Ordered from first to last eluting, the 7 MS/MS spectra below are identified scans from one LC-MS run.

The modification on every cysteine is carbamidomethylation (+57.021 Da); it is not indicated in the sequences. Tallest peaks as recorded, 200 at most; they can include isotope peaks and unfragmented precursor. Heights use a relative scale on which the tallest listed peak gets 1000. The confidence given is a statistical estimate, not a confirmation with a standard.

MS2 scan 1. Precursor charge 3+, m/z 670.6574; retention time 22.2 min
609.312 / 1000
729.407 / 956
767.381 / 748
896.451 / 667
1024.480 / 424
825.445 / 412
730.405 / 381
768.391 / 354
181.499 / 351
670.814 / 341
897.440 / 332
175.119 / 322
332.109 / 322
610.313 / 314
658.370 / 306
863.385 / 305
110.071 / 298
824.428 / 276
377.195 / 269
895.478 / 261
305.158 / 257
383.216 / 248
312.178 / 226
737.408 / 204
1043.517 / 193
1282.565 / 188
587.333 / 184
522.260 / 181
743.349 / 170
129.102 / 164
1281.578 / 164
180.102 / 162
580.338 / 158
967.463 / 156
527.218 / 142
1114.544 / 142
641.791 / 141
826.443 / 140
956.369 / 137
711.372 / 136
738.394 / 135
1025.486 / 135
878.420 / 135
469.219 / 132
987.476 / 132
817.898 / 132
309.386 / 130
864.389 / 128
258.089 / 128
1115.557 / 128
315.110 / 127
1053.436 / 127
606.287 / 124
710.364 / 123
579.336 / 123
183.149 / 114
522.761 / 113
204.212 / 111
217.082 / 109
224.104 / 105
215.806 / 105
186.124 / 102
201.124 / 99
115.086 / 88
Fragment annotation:
- 175.119: y1
- 312.178: y2
- 383.216: y3
- 609.312: y5
- 305.158: y5 2+
- 710.364: y6
- 767.381: y7
- 967.463: y9
- 1024.480: y10
- 1281.578: y12
- 377.195: b4
- 587.333: b6
- 658.370: b7
- 729.407: b8
- 1043.517: b11
- 522.260: b11 2+
- 1114.544: b12
- 878.420: y8-H2O
- 258.089: int. PC
- 315.110: int. PCG
- 110.071: imm(H)
- 522.761: b11 2+ isotope
- 610.313: y5 isotope
- 730.405: b8 isotope
- 768.391: y7 isotope
- 1025.486: y10 isotope
- 1115.557: b12 isotope
Matches:
* APAHPLAAPCGAEGTPEAHR [99%]
Modifications: only the fixed ones; Monoisotopic mass: 2008.9537 Da; Mass error: -1.7 ppm

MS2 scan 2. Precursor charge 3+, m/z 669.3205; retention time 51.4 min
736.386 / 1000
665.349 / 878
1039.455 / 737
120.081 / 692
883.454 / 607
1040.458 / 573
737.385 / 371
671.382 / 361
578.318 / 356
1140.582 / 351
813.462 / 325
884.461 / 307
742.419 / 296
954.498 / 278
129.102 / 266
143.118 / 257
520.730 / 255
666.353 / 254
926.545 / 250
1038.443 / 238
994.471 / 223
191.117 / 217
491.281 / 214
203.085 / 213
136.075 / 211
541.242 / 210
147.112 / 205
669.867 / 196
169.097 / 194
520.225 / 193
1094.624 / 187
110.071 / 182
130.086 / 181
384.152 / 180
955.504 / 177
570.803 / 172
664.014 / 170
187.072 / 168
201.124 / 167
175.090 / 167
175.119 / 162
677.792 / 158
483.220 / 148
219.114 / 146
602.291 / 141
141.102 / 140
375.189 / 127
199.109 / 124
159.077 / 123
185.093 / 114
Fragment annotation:
- 147.112: y1
- 491.281: y5
- 578.318: y6
- 665.349: y7
- 736.386: y8
- 883.454: y9
- 954.498: y10
- 203.085: b2
- 129.102: y1-H2O
- 130.086: y1-NH3
- 175.090: a2
- 375.189: int. TSSV
- 120.081: imm(F)
- 666.353: y7 isotope
- 737.385: y8 isotope
- 884.461: y9 isotope
- 955.504: y10 isotope
Matches:
* MATSSVSTTGEAFASSSGTVK [90%]
Modifications: none; Monoisotopic mass: 2004.9310 Da; Mass error: +4.3 ppm
Likely interfering peptide: AATPALAAGTLPAGR, charge 2, m/z 669.38; its peaks: y1 175.119, y7 671.382, y8 742.419, y9 813.462, y10 926.545

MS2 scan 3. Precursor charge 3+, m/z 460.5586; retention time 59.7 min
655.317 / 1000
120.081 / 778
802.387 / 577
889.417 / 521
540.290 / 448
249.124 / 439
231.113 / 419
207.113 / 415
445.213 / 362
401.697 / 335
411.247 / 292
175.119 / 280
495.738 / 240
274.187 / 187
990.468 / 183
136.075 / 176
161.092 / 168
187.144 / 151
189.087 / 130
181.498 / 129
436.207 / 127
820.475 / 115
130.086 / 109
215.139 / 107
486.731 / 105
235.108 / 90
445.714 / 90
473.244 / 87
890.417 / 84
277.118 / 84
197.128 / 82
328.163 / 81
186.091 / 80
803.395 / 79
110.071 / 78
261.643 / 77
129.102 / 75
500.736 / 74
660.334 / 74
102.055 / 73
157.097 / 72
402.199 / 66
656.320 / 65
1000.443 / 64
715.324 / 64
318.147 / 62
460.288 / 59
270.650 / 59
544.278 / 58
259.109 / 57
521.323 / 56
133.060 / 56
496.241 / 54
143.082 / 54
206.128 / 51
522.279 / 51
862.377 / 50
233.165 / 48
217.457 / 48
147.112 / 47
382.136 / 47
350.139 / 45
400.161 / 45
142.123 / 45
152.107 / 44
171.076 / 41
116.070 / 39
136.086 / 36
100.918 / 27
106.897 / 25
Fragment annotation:
- 175.119: y1
- 274.187: y2
- 411.247: y3
- 206.128: y3 2+
- 540.290: y4
- 270.650: y4 2+
- 655.317: y5
- 328.163: y5 2+
- 802.387: y6
- 401.697: y6 2+
- 889.417: y7
- 445.213: y7 2+
- 990.468: y8
- 495.738: y8 2+
- 277.118: b2
- 522.279: y4-H2O
- 261.643: y4-H2O 2+
- 436.207: y7-H2O 2+
- 486.731: y8-H2O 2+
- 259.109: b2-H2O
- 473.244: b4-H2O
- 102.055: a1
- 249.124: a2
- 161.092: int. TS-CO
- 171.076: int. TS-H2O
- 187.144: int. LT-CO
- 189.087: int. TS
- 197.128: int. LT-H2O
- 207.113: int. SF-CO
- 215.139: int. LT
- 235.108: int. SF
- 382.136: int. DEH
- 110.071: imm(H)
- 120.081: imm(F)
- 402.199: y6 2+ isotope
- 445.714: y7 2+ isotope
- 496.241: y8 2+ isotope
- 656.320: y5 isotope
- 803.395: y6 isotope
- 890.417: y7 isotope
Matches:
* EFLTSFDEHVR [99%]
Modifications: none; Monoisotopic mass: 1378.6517 Da; Mass error: +1.6 ppm

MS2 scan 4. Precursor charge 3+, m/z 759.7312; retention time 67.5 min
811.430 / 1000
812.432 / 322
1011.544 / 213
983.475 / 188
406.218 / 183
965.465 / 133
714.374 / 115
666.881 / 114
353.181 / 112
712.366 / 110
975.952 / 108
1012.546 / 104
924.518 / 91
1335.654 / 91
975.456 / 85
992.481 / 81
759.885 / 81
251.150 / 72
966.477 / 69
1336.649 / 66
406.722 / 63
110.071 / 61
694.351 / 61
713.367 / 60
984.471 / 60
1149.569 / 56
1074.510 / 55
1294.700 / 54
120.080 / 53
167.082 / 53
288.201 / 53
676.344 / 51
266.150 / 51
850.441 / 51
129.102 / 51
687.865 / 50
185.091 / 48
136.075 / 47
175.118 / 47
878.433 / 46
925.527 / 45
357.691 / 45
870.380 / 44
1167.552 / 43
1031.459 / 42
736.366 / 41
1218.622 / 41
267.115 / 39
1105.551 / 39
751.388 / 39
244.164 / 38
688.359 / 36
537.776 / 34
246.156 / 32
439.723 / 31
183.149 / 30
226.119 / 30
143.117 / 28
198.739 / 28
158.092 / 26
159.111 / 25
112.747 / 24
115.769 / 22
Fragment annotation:
- 175.118: y1
- 288.201: y2
- 714.374: y6
- 357.691: y6 2+
- 811.430: y7
- 406.218: y7 2+
- 924.518: y8
- 1011.544: y9
- 1294.700: y12
- 676.344: y20 3+
- 251.150: b2
- 712.366: b7
- 983.475: b10
- 1167.552: b12
- 158.092: y1-NH3
- 694.351: b7-H2O
- 878.433: b9-H2O
- 439.723: b9-H2O 2+
- 965.465: b10-H2O
- 1335.654: b14-H2O
- 167.082: int. SP-H2O
- 185.091: int. SP
- 266.150: int. PPA
- 110.071: imm(H)
- 406.722: y7 2+ isotope
- 713.367: b7 isotope
- 812.432: y7 isotope
- 925.527: y8 isotope
- 984.471: b10 isotope
- 1012.546: y9 isotope
- 1336.649: b14-H2O isotope
Matches:
* HLLSSSSPSSPSVSLPPAEEIR [90%]
Modifications: none; Monoisotopic mass: 2276.1648 Da; Mass error: +3.0 ppm

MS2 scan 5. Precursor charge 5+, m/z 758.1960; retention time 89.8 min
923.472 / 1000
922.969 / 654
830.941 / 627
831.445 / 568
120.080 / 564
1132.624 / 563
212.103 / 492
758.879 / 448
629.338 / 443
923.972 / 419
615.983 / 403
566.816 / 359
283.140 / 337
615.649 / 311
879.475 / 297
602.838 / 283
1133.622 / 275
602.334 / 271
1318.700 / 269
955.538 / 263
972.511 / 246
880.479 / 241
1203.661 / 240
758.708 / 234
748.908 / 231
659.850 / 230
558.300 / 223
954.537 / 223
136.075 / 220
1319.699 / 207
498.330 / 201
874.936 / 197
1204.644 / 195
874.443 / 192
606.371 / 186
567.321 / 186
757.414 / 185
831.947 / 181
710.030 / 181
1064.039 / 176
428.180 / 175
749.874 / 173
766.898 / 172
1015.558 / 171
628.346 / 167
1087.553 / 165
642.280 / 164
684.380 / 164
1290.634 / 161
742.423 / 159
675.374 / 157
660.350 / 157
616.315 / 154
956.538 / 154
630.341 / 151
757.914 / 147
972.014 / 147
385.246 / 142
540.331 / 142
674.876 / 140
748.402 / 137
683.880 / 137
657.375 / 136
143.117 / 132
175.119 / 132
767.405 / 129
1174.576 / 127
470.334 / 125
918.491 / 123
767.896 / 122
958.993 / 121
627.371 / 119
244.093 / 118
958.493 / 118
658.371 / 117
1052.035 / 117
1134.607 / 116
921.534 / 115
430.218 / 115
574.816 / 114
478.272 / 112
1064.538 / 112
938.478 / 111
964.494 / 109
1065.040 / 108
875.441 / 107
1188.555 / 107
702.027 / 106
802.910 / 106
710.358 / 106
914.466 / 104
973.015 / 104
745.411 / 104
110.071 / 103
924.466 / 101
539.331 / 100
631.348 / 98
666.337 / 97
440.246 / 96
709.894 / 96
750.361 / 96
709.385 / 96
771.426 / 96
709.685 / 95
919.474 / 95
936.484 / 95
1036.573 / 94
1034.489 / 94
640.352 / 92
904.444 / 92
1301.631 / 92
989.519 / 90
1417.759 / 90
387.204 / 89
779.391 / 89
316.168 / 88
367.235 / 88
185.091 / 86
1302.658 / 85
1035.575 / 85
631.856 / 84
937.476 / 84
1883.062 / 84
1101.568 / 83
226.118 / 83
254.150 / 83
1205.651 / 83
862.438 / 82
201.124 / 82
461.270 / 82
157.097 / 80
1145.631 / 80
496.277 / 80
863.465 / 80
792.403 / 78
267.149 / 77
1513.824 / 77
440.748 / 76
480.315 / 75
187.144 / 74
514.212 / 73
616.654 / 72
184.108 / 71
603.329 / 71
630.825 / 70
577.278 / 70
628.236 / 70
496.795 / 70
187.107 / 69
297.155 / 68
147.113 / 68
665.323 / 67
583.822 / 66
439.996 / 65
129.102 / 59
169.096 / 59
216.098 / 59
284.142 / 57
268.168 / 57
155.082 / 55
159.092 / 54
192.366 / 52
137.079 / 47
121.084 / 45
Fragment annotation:
- 175.119: y1
- 558.300: y6
- 629.338: y7
- 742.423: y8
- 879.475: y9
- 440.246: y9 2+
- 1035.575: y11
- 1132.624: y12
- 566.816: y12 2+
- 1203.661: y13
- 602.334: y13 2+
- 1318.700: y14
- 659.850: y14 2+
- 1417.759: y15
- 709.385: y15 2+
- 766.898: y16 2+
- 874.443: y19 2+
- 922.969: y20 2+
- 615.649: y20 3+
- 958.493: y21 2+
- 709.685: y23 3+
- 606.371: b5
- 921.534: b8
- 461.270: b8 2+
- 496.795: b9 2+
- 583.822: b11 2+
- 683.880: b13 2+
- 1513.824: b14
- 830.941: b15 2+
- 936.484: b17 2+
- 972.014: b18 2+
- 387.204: y4-NH3
- 914.466: y20-NH3 2+
- 1302.658: y27-NH3 2+
- 120.080: b2-H2O 2+
- 574.816: b11-H2O 2+
- 674.876: b13-H2O 2+
- 675.374: b13-NH3 2+
- 748.402: b14-H2O 2+
- 748.908: b14-NH3 2+
- 129.102: int. GV-CO
- 155.082: int. PG
- 157.097: int. GV
- 169.096: int. PA
- 184.108: int. PN-CO
- 185.091: int. PS
- 201.124: int. SL
- 212.103: int. PN
- 216.098: int. SGA
- 226.118: int. APG
- 244.093: int. GAD
- 254.150: int. PGV
- 283.140: int. PNA
- 316.168: int. PAF
- 428.180: int. PSGAD
- 110.071: imm(H)
- 284.142: int. PNA isotope
- 440.748: y9 2+ isotope
- 567.321: y12 2+ isotope
- 602.838: y13 2+ isotope
- 615.983: y20 3+ isotope
- 616.315: y20 3+ 2nd isotope
- 616.654: y20 3+ 3rd isotope
- 630.341: y7 isotope
- 631.348: y7 2nd isotope
- 660.350: y14 2+ isotope
- 684.380: b13 2+ isotope
- 767.405: y16 2+ isotope
- 831.445: b15 2+ isotope
- 831.947: b15 2+ 2nd isotope
- 880.479: y9 isotope
- 923.472: y20 2+ isotope
- 923.972: y20 2+ 2nd isotope
- 924.466: y20 2+ 3rd isotope
- 958.993: y21 2+ isotope
- 972.511: b18 2+ isotope
- 973.015: b18 2+ 2nd isotope
- 1036.573: y11 isotope
- 1133.622: y12 isotope
- 1319.699: y14 isotope
Matches:
* KQVHLPAFASSLSFFPNAPSGADVDAPGVHLAGPGTAR [99%]
Modifications: none; Monoisotopic mass: 3785.9278 Da; Mass error: +4.2 ppm

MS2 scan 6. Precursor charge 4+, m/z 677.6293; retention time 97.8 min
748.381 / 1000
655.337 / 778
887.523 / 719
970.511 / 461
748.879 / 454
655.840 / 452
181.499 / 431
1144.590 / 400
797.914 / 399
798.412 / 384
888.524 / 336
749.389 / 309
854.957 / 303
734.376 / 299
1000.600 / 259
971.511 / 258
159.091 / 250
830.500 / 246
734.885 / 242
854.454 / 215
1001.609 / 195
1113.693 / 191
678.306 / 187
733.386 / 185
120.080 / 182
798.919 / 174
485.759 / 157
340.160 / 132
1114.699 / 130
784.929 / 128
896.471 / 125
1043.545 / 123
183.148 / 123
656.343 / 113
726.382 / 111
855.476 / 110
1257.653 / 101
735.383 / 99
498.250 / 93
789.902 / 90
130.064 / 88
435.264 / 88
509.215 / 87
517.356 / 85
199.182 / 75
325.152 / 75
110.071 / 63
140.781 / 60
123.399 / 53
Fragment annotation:
- 830.500: y8
- 887.523: y9
- 1000.600: y10
- 1113.693: y11
- 734.376: b6
- 970.511: b8
- 485.759: b8 2+
- 655.337: b12 2+
- 748.381: b13 2+
- 797.914: b14 2+
- 854.454: b15 2+
- 435.264: y9-H2O 2+
- 340.160: int. PAGN
- 110.071: imm(H)
- 159.091: imm(W)
- 655.840: b12 2+ isotope
- 656.343: b12 2+ 2nd isotope
- 735.383: b6 isotope
- 748.879: b13 2+ isotope
- 798.412: b14 2+ isotope
- 798.919: b14 2+ 2nd isotope
- 854.957: b15 2+ isotope
- 888.524: y9 isotope
- 971.511: b8 isotope
- 1001.609: y10 isotope
- 1114.699: y11 isotope
Matches:
* YRVEVSHVPAGNWVLIGGVDLSVLK [90%]
Modifications: none; Monoisotopic mass: 2706.4857 Da; Mass error: +0.9 ppm

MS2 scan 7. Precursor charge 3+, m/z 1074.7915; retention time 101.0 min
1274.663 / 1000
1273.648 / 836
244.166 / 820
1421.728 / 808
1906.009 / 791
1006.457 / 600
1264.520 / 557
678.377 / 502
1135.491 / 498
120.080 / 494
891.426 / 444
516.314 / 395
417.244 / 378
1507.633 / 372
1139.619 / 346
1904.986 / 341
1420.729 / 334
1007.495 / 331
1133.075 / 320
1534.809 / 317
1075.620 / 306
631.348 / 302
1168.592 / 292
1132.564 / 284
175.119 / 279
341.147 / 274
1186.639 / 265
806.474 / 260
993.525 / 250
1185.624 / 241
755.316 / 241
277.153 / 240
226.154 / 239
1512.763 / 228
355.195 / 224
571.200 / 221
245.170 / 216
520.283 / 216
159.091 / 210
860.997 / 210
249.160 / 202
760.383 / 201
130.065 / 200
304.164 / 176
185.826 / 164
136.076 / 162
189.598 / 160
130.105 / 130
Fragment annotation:
- 175.119: y1
- 304.164: y2
- 417.244: y3
- 516.314: y4
- 631.348: y5
- 760.383: y6
- 891.426: y7
- 1006.457: y8
- 1135.491: y9
- 1264.520: y10
- 1507.633: y12
- 755.316: b7
- 341.147: int. PNE
- 571.200: int. PNEDD
- 120.080: imm(F)
Matches:
* ALPNEDDLAAAEDGFADDQEEDMEDVLER [90%]
Modifications: none; Monoisotopic mass: 3221.3466 Da; Mass error: +1.9 ppm

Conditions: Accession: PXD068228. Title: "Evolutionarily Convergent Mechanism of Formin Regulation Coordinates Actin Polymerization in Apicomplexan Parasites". The sample comes from Toxoplasma gondii ME49. The sample: strain: ME49; extract: in-gel tryptic digest. For digestion, trypsin was used. Which instrument? Orbitrap Eclipse.